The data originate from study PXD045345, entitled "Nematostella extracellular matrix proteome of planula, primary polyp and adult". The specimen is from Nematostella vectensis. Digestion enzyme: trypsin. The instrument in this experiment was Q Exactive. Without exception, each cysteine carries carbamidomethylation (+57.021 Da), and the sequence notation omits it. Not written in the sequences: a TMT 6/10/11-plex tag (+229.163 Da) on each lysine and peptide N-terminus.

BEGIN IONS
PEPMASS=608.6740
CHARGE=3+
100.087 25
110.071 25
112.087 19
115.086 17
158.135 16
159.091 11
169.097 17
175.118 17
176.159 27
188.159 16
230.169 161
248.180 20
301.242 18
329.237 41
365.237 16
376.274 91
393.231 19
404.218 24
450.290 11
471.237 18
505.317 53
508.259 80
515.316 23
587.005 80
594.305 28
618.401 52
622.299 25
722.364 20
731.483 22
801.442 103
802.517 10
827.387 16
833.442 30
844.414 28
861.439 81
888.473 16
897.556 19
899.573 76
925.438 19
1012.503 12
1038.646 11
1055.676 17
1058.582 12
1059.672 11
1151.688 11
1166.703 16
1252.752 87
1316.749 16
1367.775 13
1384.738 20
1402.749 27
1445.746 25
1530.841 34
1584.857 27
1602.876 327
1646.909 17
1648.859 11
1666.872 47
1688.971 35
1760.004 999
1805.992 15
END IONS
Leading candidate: YDNM(+15.99)RPALLEK (0.99)
Precursor mass error: -0.8 ppm; Cleavages seen: 10 of 10; Protein: Clathrin/coatomer adaptor adaptin-like N-terminal domain-containing protein (NEMVEDRAFT_v1g102295, A7S2T7); Residues: 572-582; Taxon: Nematostella vectensis
Peak annotations: 112.087 Imm-R-NH3 | 230.169 intact tag | 365.237 a1 | 376.274 y1 | 393.231 b1 | 450.290 y6++ | 505.317 y2 | 508.259 b2 | 594.305 a3 | 618.401 y3 | 622.299 b3 | 731.483 y4 | 802.517 y5 | 861.439 b5-CH4SO | 899.573 y6 | 925.438 b5 | 1038.646 y7-NH3 | 1055.676 y7 | 1252.752 y9-CH4SO | 1316.749 y9 | 1367.775 y10-CH4SO | 1384.738 b10-CH4SO